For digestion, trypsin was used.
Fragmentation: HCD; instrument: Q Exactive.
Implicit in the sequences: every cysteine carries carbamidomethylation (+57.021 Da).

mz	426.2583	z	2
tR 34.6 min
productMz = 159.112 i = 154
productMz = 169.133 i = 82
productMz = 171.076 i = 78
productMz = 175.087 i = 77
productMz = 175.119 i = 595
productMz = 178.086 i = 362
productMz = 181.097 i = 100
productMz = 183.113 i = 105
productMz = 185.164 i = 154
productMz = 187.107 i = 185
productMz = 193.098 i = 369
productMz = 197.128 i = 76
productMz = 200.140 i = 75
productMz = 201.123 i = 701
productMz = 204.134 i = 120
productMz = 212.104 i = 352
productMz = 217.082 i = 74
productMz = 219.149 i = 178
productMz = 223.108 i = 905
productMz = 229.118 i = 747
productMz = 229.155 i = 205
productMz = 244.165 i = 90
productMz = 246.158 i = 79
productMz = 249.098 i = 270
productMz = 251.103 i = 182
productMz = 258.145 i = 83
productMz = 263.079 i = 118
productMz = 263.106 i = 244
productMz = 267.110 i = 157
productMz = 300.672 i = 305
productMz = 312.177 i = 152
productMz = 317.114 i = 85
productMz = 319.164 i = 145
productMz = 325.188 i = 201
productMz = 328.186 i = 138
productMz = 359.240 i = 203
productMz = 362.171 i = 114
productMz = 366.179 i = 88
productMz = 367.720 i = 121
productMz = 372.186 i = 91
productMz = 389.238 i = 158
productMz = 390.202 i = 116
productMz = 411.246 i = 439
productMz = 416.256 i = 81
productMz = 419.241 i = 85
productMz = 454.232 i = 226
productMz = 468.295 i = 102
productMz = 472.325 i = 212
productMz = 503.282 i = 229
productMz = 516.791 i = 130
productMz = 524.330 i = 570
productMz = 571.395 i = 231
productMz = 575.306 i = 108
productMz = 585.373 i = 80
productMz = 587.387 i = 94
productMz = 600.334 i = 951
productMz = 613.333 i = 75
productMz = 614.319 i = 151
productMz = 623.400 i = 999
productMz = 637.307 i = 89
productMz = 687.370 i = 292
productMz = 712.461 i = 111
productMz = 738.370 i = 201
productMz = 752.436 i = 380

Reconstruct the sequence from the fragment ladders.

The neutral mass of the precursor (m/z 426.2583, 2+) is 850.502 Da.

y series read C-terminus first; origin at water plus a proton (19.018):
y1 175.119: +156.101 = R
y2 312.177: +137.058 = H
y3 411.246: +99.069 = V
y4 524.330: +113.084 = L/I
y5 623.400: +99.070 = V
y6 752.436: +129.036 = E
Gap from the last y ion to MH+: 99.07 = V

In the b series, reading runs from the N-terminus and begins at a proton (1.007):
b2 229.118: +228.111 = a gap consistent with D + L/I, or E + V, or M + P
b3 328.186: +99.068 = V

The matched peptide reads VEVIVHR and has a calculated mass of 850.502 Da. Caveat: nothing in these steps tells L from I.

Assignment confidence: almost certain
Assignments: y1 at 175.12 | y2 at 312.18 | y3 at 411.25 | y4 at 524.33 | y5 at 623.40 | y6 at 752.44 | b2 at 229.12 | b3 at 328.19 | y6-H2O^2 at 367.72 | a2 at 201.12